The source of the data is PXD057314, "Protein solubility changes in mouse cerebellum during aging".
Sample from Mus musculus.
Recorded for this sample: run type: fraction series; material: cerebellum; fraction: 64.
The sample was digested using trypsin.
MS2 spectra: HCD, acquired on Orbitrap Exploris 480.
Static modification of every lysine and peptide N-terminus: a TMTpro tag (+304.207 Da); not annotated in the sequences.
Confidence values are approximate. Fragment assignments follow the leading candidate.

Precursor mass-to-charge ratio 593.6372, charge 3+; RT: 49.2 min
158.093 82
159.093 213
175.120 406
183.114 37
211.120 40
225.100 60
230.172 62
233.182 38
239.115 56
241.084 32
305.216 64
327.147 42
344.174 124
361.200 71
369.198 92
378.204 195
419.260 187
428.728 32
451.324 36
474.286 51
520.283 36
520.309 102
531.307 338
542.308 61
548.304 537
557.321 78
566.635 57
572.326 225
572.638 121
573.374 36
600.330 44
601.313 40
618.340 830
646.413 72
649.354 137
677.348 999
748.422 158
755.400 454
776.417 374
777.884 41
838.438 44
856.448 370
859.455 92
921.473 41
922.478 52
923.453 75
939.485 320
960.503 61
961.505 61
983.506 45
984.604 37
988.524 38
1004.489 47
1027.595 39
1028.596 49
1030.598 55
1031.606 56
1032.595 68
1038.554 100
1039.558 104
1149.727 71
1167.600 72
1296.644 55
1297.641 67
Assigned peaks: y1 = 175.120; y2 = 361.200; y3 = 474.286; y4 = 531.307; y5 = 618.340; y6 = 755.400; y6 2+ = 378.204; y7 = 856.448; y7 2+ = 428.728; b1 = 419.260; b2 = 548.304; b3 = 677.348; b4 = 776.417; b5 = 923.453; y1-NH3 = 158.093; y2-NH3 = 344.174; y5-H2O = 600.330; y5-NH3 = 601.313; y6-H2O 2+ = 369.198; y7-H2O = 838.438; y8-CH4SO = 939.485; y9-CH4SO = 1038.554; y10-CH4SO = 1167.600; y11-CH4SO = 1296.644; b5-CH4SO = 859.455; b6-CH4SO = 960.503; a2 = 520.309; a3 = 649.354; a4 = 748.422; internal-TH-CO = 211.120; internal-HS = 225.100; internal-TH = 239.115; imm(W) = 159.093; intact tag = 305.216; b6-CH4SO 13C = 961.505; y9-CH4SO 13C = 1039.558; y11-CH4SO 13C = 1297.641
Call: NEEVM(ox)THSGLWR
ID confidence: 99%
Modifications: oxidation on M5 | Calculated mass: 1777.8742 Da | Error: +8.7 ppm | Share of listed intensity explained: 82% | Precursor neutral mass: 1777.890 Da